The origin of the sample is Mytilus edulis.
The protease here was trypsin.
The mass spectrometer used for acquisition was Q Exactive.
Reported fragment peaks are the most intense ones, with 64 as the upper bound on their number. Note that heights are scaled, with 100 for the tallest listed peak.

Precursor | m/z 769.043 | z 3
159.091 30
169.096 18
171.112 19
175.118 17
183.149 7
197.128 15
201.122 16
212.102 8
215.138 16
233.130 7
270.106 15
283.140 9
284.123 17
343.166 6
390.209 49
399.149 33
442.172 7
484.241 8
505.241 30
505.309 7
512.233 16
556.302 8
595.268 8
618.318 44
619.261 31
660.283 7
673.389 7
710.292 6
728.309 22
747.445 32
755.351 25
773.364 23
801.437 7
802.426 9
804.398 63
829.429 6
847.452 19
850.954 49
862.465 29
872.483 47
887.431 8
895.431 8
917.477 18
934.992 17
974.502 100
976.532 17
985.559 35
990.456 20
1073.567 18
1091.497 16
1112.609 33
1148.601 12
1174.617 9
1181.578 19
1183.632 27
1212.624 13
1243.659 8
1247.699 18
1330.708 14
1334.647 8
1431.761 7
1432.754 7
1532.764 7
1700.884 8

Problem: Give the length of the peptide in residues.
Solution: The peptide is 22 residues long.

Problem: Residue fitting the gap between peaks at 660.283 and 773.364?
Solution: The spacing of 113.081 matches leucine or isoleucine (L/I), whose residue mass is 113.084.

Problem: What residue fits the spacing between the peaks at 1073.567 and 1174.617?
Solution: The match is threonine (T): gap 101.050, residue mass 101.048.

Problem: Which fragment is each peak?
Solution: [(175.118, "y1+ +R"), (390.209, "y4+ +AGS"), (505.241, "y5+ +D"), (618.318, "y6+ +I"), (804.398, "y7+ +W"), (917.477, "y8+ +L"), (974.502, "y9+ +G"), (1073.567, "y10+ +V"), (1174.617, "y11+ +T"), (1334.647, "y12+ +C[Carbamidomethyl]"), (171.112, "b2+ +VA"), (660.283, "b7+"), (773.364, "b8+ +I"), (755.351, "b8-H2O+"), (159.091, "immonium W")]

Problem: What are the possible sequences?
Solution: VATEDSGIPTC[Carbamidomethyl]TVGLWIDAGSR (confidence 99%)

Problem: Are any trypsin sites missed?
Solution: No missed sites.

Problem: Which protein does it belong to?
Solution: PMPCB (MEDL_35824, A0A8S3SL70), residues 59 to 80.

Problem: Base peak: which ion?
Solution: m/z 974.502 is labelled y9+, which refers to the last 9 residues (GLWIDAGSR), charge 1+.

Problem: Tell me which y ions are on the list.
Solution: y1, y4, y5, y6, y7, y8, y9, y10, y11 and y12.